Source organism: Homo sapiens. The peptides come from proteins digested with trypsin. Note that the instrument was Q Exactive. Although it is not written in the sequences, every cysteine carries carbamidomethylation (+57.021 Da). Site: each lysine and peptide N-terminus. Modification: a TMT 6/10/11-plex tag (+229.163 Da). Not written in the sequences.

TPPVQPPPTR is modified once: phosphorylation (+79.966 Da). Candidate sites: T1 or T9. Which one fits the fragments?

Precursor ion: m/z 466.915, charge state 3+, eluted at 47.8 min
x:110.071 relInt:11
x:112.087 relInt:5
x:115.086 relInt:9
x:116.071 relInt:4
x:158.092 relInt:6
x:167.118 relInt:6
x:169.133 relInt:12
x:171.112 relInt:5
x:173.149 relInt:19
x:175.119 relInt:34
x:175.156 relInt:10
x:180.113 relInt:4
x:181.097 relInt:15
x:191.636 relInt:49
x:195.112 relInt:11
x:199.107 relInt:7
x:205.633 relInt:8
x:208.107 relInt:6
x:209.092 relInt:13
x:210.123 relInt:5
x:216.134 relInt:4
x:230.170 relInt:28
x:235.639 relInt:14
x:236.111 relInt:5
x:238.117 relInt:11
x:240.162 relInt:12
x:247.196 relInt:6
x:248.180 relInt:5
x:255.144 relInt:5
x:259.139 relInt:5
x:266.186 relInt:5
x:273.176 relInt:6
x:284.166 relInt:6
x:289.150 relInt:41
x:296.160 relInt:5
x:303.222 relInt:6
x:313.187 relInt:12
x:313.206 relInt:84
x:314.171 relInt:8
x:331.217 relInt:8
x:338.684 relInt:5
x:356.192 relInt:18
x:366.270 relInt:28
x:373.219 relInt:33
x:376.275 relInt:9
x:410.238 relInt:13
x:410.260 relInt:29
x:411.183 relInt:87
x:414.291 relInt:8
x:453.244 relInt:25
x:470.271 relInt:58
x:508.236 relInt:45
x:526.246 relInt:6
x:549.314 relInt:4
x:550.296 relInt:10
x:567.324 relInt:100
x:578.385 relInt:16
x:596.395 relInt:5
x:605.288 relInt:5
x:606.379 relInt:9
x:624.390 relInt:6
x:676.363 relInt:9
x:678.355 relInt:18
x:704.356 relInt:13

T[Phospho]PPVQPPPTR, modified at T1. There is a fit between b1 at 411.183, y4 at 470.271 and y5 at 567.324 and T1, and none between b1 at 411.183, y4 at 470.271 and y5 at 567.324 and T9.

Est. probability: 99%
Annotated peaks:
* 112.09 = Imm-R-NH3
* 158.09 = y1-NH3
* 167.12 = internal-PP-CO
* 171.11 = internal-PT-CO
* 175.12 = y1
* 181.10 = internal-PT-H2O
* 195.11 = internal-PP
* 199.11 = internal-PT
* 230.17 = tag ion
* 235.64 = y4^2
* 259.14 = y2-NH3
* 284.17 = y5^2
* 296.16 = internal-PPT
* 356.19 = y3-NH3
* 373.22 = y3
* 410.26 = b2-H3PO4
* 411.18 = b1
* 453.24 = y4-NH3
* 470.27 = y4
* 508.24 = b2
* 549.31 = y5-H2O
* 550.30 = y5-NH3
* 567.32 = y5
* 605.29 = b3
* 606.38 = b4-H3PO4
* 676.36 = a4
* 678.36 = y6-NH3
* 704.36 = b4